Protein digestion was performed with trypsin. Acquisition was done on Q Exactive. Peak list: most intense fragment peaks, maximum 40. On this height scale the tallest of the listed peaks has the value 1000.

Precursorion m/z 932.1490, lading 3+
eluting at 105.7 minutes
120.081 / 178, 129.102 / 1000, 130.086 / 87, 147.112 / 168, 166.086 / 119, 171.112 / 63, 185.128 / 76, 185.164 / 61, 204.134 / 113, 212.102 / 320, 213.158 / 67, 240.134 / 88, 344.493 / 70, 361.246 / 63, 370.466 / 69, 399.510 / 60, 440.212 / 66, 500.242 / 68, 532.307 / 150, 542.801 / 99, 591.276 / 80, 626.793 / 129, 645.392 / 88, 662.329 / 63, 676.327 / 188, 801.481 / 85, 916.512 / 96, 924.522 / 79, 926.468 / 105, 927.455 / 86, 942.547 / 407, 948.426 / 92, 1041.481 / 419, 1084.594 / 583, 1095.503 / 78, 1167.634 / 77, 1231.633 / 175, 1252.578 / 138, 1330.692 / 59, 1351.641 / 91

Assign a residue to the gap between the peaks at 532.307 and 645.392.
A gap of 113.085 fits leucine or isoleucine (L/I), residue mass 113.084.

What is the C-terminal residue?
The residue is lysine (K).

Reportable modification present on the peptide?
Yes, record oxidation on M15.

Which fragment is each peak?
y_1 = 147.112 | y_2 = 204.134 | y_5 = 532.307 | y_6 = 645.392 | y_8 = 801.481 | y_9 = 916.512 | y_11 = 1084.594 | y_11^2 = 542.801 | y_12 = 1231.633 | y_13 = 1330.692 | b_4 = 500.242 | b_9 = 1041.481 | b_11 = 1252.578 | b_11^2 = 626.793 | b_12 = 1351.641 | b_12^2 = 676.327 | y_1-H2O = 129.102 | y_1-NH3 = 130.086 | y_12-CH4SO = 1167.634 | int LG = 171.112 | int VL-CO = 185.164 | int PN = 212.102 | int VL = 213.158 | int PADGV = 440.212

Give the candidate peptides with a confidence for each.
DEVRPIDTDPNVLVM[+15.9949]PADGVISQLGK
P(correct): 99%

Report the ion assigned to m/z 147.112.
The ion y_1 accounts for m/z 147.112: the last residue (K), charge 1+.

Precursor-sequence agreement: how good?
The m/z should be 932.1479 in theory, so the error is +1.2 ppm.

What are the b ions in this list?
b4, b9, b11 and b12.

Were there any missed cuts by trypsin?
No missed cleavages.